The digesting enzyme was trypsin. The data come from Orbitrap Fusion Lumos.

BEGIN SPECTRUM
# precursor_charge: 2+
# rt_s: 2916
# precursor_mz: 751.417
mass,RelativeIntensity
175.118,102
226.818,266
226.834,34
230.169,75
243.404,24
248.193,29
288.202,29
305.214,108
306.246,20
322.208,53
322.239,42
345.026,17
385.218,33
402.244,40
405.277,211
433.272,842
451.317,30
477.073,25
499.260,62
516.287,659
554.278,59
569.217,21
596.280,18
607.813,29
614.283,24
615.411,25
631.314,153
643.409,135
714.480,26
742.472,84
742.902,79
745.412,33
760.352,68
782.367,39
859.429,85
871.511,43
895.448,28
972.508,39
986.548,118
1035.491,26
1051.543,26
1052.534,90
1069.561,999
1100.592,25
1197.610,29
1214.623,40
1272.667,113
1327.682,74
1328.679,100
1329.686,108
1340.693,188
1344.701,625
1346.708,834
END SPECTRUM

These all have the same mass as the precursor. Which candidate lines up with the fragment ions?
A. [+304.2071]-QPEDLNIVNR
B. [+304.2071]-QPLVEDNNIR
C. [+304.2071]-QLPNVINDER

B, sequence [+304.2071]-QPLVEDNNIR.

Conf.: secure, 99%
Fragment assignments: 175.118: y1 | 288.202: y2 | 402.244: y3 | 516.287: y4 | 631.314: y5 | 760.352: y6 | 859.429: y7 | 972.508: y8 | 1069.561: y9 | 433.272: b1 | 643.409: b3 | 742.472: b4 | 871.511: b5 | 986.548: b6 | 1100.592: b7 | 1214.623: b8 | 385.218: y3-NH3 | 499.260: y4-NH3 | 614.283: y5-NH3 | 1051.543: y9-H2O | 1052.534: y9-NH3 | 1197.610: b8-NH3 | 405.277: a1 | 615.411: a3 | 714.480: a4 | 742.902: p-NH3++ | 554.278: PLVED internal | 305.214: cleaved tag